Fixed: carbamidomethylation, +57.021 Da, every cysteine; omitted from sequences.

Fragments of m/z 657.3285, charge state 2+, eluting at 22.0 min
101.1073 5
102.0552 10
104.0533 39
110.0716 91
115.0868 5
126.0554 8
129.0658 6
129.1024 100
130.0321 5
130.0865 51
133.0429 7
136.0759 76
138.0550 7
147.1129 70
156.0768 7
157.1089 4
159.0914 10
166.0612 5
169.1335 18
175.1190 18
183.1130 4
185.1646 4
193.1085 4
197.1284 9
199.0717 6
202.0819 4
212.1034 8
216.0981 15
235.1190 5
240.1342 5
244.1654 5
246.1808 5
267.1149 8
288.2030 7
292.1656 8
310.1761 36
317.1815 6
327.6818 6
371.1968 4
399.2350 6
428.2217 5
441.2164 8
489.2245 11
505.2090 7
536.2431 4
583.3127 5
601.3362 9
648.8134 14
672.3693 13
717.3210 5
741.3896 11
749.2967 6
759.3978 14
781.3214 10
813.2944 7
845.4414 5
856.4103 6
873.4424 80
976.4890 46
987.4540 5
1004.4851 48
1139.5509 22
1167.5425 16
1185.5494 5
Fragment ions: [(147.1129, "y1 +K"), (310.1761, "y2 +Y"), (441.2164, "y3 +M"), (399.2350, "b3 +RLE"), (601.3362, "b5 +TT"), (672.3693, "b6 +A"), (759.3978, "b7 +S"), (873.4424, "b8 +N"), (1004.4851, "b9 +M"), (1167.5425, "b10 +Y"), (129.1024, "y1-H2O"), (130.0865, "y1-NH3"), (1139.5509, "y10-H2O"), (292.1656, "b5-H2O²⁺"), (327.6818, "b6-H2O²⁺"), (741.3896, "b7-H2O"), (371.1968, "b7-H2O²⁺"), (856.4103, "b8-NH3"), (428.2217, "b8-H2O²⁺"), (987.4540, "b9-NH3"), (976.4890, "a9"), (648.8134, "precursor-NH3²⁺"), (202.0819, "internal SN"), (101.1073, "immonium K"), (102.0552, "immonium E"), (104.0533, "immonium M"), (136.0759, "immonium Y")]
Assignment: RLETTASNMYK (confidence 0.99)
Molecular formula: C55H92N16O19S
Calculated monoisotopic mass: 1312.6445 Da
Bonds covered: 7 of 10
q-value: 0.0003
Protein's organism: Trichuris suis
Stretches of unproven order: R1-E3

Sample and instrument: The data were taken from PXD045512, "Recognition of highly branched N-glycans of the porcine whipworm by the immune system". The sample was taken from Trichuris suis. Digestion enzyme: trypsin. Run on Q Exactive.